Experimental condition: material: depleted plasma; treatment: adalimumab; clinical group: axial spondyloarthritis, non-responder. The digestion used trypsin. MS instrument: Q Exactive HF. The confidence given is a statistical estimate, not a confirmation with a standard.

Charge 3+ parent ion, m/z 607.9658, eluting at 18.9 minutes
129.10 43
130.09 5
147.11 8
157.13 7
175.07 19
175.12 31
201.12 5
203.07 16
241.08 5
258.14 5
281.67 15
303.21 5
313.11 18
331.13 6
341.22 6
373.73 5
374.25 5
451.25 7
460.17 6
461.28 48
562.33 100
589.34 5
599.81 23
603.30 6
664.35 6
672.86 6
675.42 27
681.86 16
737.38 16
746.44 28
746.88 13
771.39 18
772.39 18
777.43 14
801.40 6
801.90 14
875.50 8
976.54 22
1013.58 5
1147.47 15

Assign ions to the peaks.
175.12: y1 +R, 303.21: y2 +K, 374.25: y3 +A, 461.28: y4 +S, 562.33: y5 +T, 281.67: y5 2+, 675.42: y6 +L, 746.44: y7 +A, 373.73: y7 2+, 875.50: y8 +E, 976.54: y9 +T, 681.86: y12 2+ +EEK, 203.07: b2 +DS, 331.13: b3 +Q, 460.17: b4 +E, 1147.47: b10, 672.86: y12-H2O 2+, 737.38: y13-H2O 2+, 801.40: y14-H2O 2+, 801.90: y14-NH3 2+, 313.11: b3-H2O, 175.07: a2, 258.14: internal EK

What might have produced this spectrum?
DSQEEEKTEALTSAKR
Confidence: near certain

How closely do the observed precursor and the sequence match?
+0.2 ppm, based on a calculated m/z of 607.9657.

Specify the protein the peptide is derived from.
Gelsolin (GSN, P06396), residues 714 to 729; the same sequence is also encoded elsewhere (other genes: 1).

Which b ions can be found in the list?
b2, b3, b4 and b10.